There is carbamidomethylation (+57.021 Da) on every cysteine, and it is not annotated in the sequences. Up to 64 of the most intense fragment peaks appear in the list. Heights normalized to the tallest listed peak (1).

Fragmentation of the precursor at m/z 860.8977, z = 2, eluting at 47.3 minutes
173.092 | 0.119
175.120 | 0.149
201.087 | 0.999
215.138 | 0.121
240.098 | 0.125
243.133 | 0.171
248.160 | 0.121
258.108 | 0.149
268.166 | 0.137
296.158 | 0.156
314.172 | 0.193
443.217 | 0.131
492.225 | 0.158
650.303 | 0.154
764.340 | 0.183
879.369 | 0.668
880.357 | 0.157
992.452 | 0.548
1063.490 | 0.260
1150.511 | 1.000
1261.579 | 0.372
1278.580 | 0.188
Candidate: EALEQSAIDNSADETK - 99%
Chemical formula: C69H113N19O32
Precursor mass error: +0.5 ppm
Matched intensity: 87%
Bonds covered: 11 of 15
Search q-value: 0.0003
Peak assignments: 248.160 is y2, 492.225 is y4, 650.303 is y6, 764.340 is y7, 879.369 is y8, 992.452 is y9, 1063.490 is y10, 1150.511 is y11, 1278.580 is y12, 201.087 is b2, 314.172 is b3, 443.217 is b4, 296.158 is b3-H2O, 173.092 is a2, 215.138 is LE-CO internal, 240.098 is EQ-H2O internal, 243.133 is LE internal, 258.108 is EQ internal

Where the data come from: The study asks how marine diatoms respond at the proteome level to scarce zinc and cobalt, and identifies two Zn/Co responsive proteins (ZCRP-A and ZCRP-B). In this dataset, Thalassiosira pseudonana cultures grown with added zinc (no cobalt) or with a range of added cobalt (no zinc) were analysed by label-free global proteomics. Sample conditions: organism: Thalassiosira pseudonana; strain: CCMP1335; material: whole cells; treatment: cobalt added (no zinc); time: log phase; medium: EDTA-buffered trace metal seawater medium. Peptides were generated by digestion with trypsin. The data come from Q Exactive.